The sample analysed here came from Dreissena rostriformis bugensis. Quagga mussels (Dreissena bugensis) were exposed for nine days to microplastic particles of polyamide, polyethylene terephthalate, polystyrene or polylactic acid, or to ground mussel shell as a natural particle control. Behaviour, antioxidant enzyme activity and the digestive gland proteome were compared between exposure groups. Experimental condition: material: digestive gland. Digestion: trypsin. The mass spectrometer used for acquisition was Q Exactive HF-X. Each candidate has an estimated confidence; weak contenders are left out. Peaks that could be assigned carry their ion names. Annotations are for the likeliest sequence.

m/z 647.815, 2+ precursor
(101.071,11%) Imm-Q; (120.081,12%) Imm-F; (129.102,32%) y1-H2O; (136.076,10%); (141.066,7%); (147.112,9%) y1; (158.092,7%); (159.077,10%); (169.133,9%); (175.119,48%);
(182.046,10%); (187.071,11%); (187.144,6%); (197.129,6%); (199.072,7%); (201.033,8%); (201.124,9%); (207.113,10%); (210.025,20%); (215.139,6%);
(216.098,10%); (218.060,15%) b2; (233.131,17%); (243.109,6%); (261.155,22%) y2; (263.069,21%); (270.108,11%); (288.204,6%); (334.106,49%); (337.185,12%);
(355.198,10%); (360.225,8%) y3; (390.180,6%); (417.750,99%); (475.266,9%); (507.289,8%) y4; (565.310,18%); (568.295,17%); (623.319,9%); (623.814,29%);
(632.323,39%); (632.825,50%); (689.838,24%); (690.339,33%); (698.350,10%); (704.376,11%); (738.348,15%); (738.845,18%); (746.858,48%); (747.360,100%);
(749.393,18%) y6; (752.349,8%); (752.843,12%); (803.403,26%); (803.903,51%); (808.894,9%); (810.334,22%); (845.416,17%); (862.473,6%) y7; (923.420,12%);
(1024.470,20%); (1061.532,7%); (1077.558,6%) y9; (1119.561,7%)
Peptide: GC[Carbamidomethyl]NTINQFVNK - 90%
Matched intensity: 12%
From protein: COP9 signalosome complex subunit 6 (DPMN_138787, A0A9D4JFX9)
Protein positions: 282-292